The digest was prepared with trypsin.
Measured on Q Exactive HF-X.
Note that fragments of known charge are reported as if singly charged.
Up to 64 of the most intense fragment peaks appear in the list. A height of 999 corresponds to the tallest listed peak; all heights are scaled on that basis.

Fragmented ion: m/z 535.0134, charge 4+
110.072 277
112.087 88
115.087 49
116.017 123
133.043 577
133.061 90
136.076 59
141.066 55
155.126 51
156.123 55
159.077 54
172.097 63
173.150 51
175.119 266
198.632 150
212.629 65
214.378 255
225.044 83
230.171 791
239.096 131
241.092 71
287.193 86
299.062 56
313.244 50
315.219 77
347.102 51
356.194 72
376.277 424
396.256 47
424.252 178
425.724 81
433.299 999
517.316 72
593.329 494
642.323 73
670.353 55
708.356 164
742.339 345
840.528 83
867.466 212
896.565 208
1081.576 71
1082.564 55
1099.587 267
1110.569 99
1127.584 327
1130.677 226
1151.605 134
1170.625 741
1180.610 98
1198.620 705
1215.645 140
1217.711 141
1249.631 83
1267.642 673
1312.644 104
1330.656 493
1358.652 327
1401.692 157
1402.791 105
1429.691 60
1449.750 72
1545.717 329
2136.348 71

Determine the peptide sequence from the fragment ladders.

The neutral mass of the precursor (m/z 535.0134, 4+) is 2136.024 Da.

From a start of water plus a proton (19.018), the y ions read from the C-terminal end:
y1 376.277: +357.259 = K(+229.16)
y2 433.299: +57.022 = G
y3 593.329: +160.030 = C(+57.02)
y4 708.356: +115.027 = D
Whole peptide (MH+) minus the last y ion: 1428.68 = an unread stretch

b series, reading in from the N-terminus, initial value a proton (1.007):
b1 287.193: +286.186 = G with the terminal +229.16
b2 424.252: +137.059 = H
b? 867.466: +443.214 = an unread stretch
b? 1127.584: +260.118 = possibly L/I + M(+15.99), or P + Y (order not shown)
b? 1198.620: +71.036 = A
b? 1358.652: +160.032 = C(+57.02)
b? 1429.691: +71.039 = A

Together the steps give (+229.16)-GH{443.214}{260.118}AC(+57.02)ADC(+57.02)GK(+229.16), with each open stretch written as its mass.

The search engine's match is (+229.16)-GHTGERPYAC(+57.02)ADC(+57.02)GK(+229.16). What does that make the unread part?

TGER weighs 443.213, for the gap of 443.214.
PY weighs 260.116, for the gap of 260.118.
Whole peptide: calculated 2136.025 Da, measured 2136.024.

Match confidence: confident, 99%
Fragment matches: immonium H = 110.072 | immonium R-NH3 = 112.087 | immonium C(cam) = 133.043 | immonium Y = 136.076 | b2²⁺ = 212.629 | whole tag = 230.171 | b1 = 287.193 | internal-C(+57.02)AD = 347.102 | y1 = 376.277 | a2 = 396.256 | b2 = 424.252 | b6-NH3²⁺ = 425.724 | y2 = 433.299 | y3 = 593.329 | y4 = 708.356 | b6 = 867.466 | a8 = 1099.587 | b8 = 1127.584 | a9 = 1170.625 | b9-H2O = 1180.610 | b9 = 1198.620 | a10 = 1330.656 | b10 = 1358.652 | a11 = 1401.692 | b11 = 1429.691